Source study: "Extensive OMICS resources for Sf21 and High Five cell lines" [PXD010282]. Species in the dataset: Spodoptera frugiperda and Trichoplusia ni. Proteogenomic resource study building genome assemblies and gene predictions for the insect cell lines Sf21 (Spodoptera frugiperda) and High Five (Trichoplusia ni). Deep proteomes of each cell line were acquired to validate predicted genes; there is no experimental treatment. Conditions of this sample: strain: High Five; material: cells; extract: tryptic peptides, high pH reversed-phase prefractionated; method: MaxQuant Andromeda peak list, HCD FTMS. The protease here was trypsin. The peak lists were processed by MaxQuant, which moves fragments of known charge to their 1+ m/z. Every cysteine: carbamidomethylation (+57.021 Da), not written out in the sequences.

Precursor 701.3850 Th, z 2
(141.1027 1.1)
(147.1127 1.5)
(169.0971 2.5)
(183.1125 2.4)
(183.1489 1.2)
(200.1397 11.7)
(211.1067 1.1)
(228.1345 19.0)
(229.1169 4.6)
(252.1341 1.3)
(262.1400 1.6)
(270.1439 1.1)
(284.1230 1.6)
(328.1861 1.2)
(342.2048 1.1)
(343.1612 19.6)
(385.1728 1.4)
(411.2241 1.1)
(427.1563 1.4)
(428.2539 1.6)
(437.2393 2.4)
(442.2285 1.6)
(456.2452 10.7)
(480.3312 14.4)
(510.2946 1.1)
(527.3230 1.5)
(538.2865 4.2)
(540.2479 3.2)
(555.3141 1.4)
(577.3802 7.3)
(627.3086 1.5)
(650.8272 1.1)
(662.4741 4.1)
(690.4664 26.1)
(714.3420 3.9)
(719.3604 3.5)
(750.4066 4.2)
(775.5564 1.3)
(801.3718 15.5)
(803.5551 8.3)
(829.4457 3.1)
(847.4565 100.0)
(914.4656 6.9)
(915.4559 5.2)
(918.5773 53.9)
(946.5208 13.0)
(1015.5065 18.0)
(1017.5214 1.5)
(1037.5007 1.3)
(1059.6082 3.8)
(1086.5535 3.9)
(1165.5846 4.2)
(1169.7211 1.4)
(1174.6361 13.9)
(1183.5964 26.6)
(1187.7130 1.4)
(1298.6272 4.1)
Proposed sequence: NLDLVPPIETYK (confident)
Mods: none | Formula: C65H104N14O20 | Mass error: +0.2 ppm | Intensity explained: 48% | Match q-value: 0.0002 | Species: Trichoplusia ni | Order taken from the database: N1-L2, P7-E9, T10-Y11
Peak labels:
| m/z | ion |
|---|---|
| 147.1127 | y1 |
| 200.1397 | a2 |
| 211.1067 | b2-NH3 |
| 228.1345 | b2 |
| 229.1169 | int(LD) |
| 328.1861 | int(DLV) |
| 342.2048 | int(LDL) |
| 343.1612 | b3 |
| 411.2241 | y3 |
| 428.2539 | a4 |
| 437.2393 | int(PPIE) |
| 456.2452 | b4 |
| 527.3230 | a5 |
| 538.2865 | b5-NH3 |
| 555.3141 | b5 |
| 750.4066 | y6 |
| 829.4457 | y7-H2O |
| 847.4565 | y7 |
| 946.5208 | y8 |
| 1059.6082 | y9 |
| 1174.6361 | y10 |